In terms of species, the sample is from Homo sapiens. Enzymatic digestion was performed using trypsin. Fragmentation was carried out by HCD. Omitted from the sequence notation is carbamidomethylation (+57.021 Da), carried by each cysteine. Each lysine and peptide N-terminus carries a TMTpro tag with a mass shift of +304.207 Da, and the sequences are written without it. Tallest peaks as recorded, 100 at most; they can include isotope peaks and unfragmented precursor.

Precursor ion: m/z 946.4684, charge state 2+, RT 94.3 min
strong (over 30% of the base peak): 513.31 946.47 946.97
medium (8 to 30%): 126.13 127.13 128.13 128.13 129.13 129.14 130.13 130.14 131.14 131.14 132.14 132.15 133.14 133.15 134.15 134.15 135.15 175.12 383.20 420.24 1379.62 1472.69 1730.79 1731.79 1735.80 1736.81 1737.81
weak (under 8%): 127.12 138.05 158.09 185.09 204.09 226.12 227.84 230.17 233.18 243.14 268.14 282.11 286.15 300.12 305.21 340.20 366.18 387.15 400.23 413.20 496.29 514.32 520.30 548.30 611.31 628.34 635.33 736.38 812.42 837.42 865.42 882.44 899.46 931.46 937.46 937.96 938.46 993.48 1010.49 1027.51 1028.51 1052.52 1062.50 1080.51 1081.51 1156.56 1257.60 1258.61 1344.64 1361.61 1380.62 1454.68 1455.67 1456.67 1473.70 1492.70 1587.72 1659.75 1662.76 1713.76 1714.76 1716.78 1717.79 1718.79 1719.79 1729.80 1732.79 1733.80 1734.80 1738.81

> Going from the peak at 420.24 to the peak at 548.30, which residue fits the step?
The step is 128.06; glutamine (Q) has residue mass 128.06 and matches it.

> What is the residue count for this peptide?
14 amino acid residues.

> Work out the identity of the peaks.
{"175.12": "y1", "400.23": "y3", "513.31": "y4", "628.34": "y5", "812.42": "y7", "899.46": "y8", "1027.51": "y9", "1156.56": "y10", "1257.60": "y11", "1344.64": "y12", "1472.69": "y13", "420.24": "b1", "548.30": "b2", "635.33": "b3", "736.38": "b4", "865.42": "b5", "993.48": "b6", "1080.51": "b7", "1379.62": "b10", "1492.70": "b11", "158.09": "y1-NH3", "286.15": "y2-NH3", "383.20": "y3-NH3", "496.29": "y4-NH3", "611.31": "y5-NH3", "1010.49": "y9-NH3", "1454.68": "y13-H2O", "1455.67": "y13-NH3", "1062.50": "b7-H2O", "1361.61": "b10-H2O", "520.30": "a2", "837.42": "a5", "1052.52": "a7", "937.46": "p-H2O^2+", "946.47": "p^2+", "185.09": "internal-SP", "226.12": "internal-PQ", "282.11": "internal-PSD-H2O", "300.12": "internal-PSD", "387.15": "internal-SPSD", "413.20": "internal-PSDL", "305.21": "cleaved tag", "126.13": "tag reporter", "127.12": "tag reporter", "127.13": "tag reporter", "128.13": "tag reporter", "128.13": "tag reporter", "129.13": "tag reporter", "129.14": "tag reporter", "130.13": "tag reporter", "130.14": "tag reporter", "131.14": "tag reporter", "131.14": "tag reporter", "132.14": "tag reporter", "132.15": "tag reporter", "133.14": "tag reporter", "133.15": "tag reporter", "134.15": "tag reporter", "134.15": "tag reporter", "135.15": "tag reporter", "514.32": "y4 iso1", "937.96": "p-H2O^2+ iso1", "938.46": "p-H2O^2+ iso2", "946.97": "p^2+ iso1", "1028.51": "y9 iso1", "1081.51": "b7 iso1", "1258.61": "y11 iso1", "1380.62": "b10 iso1", "1456.67": "y13-NH3 iso1", "1473.70": "y13 iso1"}

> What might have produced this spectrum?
{"DQSTEQSPSDLPQR": "very high"}

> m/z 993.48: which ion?
m/z 993.48 corresponds to b6, i.e. the first 6 residues (DQSTEQ), charge 1+.

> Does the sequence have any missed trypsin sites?
The peptide contains none.